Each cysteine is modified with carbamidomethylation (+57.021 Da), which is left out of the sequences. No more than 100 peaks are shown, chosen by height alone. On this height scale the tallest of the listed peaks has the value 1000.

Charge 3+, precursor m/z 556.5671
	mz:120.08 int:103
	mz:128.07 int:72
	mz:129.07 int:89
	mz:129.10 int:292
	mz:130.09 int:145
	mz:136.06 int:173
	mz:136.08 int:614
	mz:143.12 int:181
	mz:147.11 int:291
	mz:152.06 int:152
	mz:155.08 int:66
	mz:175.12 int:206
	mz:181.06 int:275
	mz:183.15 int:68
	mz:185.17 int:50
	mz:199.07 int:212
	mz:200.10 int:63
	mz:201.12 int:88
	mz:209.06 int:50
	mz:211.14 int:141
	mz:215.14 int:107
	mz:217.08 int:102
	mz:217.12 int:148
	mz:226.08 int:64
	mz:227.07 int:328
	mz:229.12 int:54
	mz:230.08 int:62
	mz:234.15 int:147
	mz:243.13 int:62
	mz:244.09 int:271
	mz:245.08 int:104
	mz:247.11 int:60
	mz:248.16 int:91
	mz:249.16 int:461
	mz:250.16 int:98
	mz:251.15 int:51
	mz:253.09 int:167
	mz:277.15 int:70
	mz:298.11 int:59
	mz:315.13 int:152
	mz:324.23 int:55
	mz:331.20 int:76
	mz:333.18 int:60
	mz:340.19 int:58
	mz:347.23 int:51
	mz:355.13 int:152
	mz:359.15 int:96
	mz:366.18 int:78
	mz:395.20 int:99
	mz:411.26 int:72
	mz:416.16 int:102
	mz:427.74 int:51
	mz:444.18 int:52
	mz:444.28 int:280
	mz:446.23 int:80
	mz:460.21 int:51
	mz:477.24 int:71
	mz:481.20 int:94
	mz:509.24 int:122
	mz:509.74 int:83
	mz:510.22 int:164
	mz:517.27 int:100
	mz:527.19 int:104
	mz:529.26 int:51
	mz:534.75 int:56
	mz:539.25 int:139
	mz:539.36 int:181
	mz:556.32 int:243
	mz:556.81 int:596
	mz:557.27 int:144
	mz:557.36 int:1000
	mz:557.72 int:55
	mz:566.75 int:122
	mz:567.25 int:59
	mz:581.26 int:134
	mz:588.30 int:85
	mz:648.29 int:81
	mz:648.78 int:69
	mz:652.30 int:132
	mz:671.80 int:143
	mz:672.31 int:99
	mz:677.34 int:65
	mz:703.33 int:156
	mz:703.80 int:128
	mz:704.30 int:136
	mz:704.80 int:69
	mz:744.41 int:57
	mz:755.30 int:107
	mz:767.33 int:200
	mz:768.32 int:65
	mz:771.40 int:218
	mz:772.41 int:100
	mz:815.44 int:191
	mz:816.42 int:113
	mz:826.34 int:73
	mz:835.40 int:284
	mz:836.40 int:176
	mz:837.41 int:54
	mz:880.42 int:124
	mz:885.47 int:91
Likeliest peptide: EDQYDHLDAADM[+15.9949]TK (99%)
Elemental formula: C68H102N18O29S; Monoisotopic mass: 1666.6781 Da; Precursor mass error: +0.8 ppm; Protein: Heat shock 70 kDa protein 4 (HSPA4, P34932); Observed mass: 1666.679 Da
Assignments: 129.10 y(1)-H2O; 130.09 y(1)-NH3; 136.08 imm. Y; 147.11 y(1); 217.08 a(2); 227.07 b(2)-H2O; 245.08 b(2); 248.16 y(2); 331.20 y(3)-CH4SO; 355.13 b(3)-H2O; 366.18 int(DHL); 395.20 y(3); 416.16 int(YDH); 446.23 y(4)-CH4SO; 477.24 y(9)-CH4SO++; 509.24 y(9)++; 509.74 y(9)++ M+1; 510.22 y(4); 534.75 y(10)-CH4SO++; 566.75 y(10)++; 567.25 y(10)++ M+1; 581.26 y(5); 588.30 y(6)-CH4SO; 648.29 y(11)++; 648.78 y(11)++ M+1; 652.30 y(6); 703.33 y(7)-CH4SO; 703.80 y(12)-NH3++; 704.30 y(12)-NH3++ M+1; 704.80 y(12)-NH3++ M+2; 767.33 y(7); 768.32 y(7) M+1; 816.42 y(8)-CH4SO; 880.42 y(8)

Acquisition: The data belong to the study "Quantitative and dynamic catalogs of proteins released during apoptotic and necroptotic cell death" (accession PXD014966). The sample originates from Homo sapiens. Urea denaturation and sonication, DTT reduction, iodoacetamide alkylation, LysC/trypsin overnight digestion, C18 StageTip cleanup; label-free LC-MS/MS on Orbitrap instruments. Experimental condition: time: 3 h; method: label-free. Proteins were subjected to digestion with trypsin. These are HCD spectra.